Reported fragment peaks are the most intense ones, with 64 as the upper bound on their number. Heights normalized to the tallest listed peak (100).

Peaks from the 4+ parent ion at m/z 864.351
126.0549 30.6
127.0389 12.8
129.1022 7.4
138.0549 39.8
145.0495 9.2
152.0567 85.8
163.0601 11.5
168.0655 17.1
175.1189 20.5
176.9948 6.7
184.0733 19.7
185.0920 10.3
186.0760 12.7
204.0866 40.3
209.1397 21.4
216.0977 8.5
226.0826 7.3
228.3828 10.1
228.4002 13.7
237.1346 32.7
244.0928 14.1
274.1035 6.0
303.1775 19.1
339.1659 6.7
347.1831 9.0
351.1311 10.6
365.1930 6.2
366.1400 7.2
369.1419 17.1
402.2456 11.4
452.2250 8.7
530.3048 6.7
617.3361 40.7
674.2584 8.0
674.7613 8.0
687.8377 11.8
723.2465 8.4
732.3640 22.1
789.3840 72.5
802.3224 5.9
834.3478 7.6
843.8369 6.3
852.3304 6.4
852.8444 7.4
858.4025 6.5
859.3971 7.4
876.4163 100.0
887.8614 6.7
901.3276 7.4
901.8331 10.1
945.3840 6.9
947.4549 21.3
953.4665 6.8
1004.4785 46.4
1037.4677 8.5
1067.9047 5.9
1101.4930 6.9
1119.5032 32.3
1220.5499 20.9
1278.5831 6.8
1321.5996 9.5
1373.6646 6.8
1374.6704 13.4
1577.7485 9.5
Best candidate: HVQSS[Phospho]SKS[Phospho]PS[Phospho]PTPSATANETTDGASGDSQVQR (prob. 0.25); alternatively HVQSSS[Phospho]KS[Phospho]PS[Phospho]PTPSATANETTDGASGDSQVQR (prob. 0.20); alternatively HVQSS[Phospho]SKSPS[Phospho]PT[Phospho]PSATANETTDGASGDSQVQR (prob. 0.10); alternatively HVQSSSKS[Phospho]PS[Phospho]PT[Phospho]PSATANETTDGASGDSQVQR (prob. 0.05)
The fragments leave the site open.
Observed mass: 3453.375 Da
Explained peaks for the leading candidate:
175.12 → y1
185.09 → internal-PS
209.14 → a2
216.10 → internal-QS
226.08 → internal-NE-H2O
237.13 → b2
244.09 → internal-NE
274.10 → internal-TDG
303.18 → y2
347.18 → b3-H2O
365.19 → b3
402.25 → y3
452.23 → b4
530.30 → y4
617.34 → y5
723.25 → b12-H2O++
732.36 → y6
789.38 → y7
834.35 → b7
858.40 → y8-H2O
859.40 → y8-NH3
876.42 → y8
901.33 → b16-H2O++
901.83 → b16-NH3++
947.45 → y9
1004.48 → y10
1101.49 → y11-H2O
1119.50 → y11
1220.55 → y12
1321.60 → y13

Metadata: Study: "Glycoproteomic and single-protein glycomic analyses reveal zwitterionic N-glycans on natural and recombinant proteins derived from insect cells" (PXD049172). The study covers Spodoptera frugiperda and Trichoplusia ni. Protein digestion was performed with trypsin. The mass spectrometer used for acquisition was Orbitrap Exploris 480.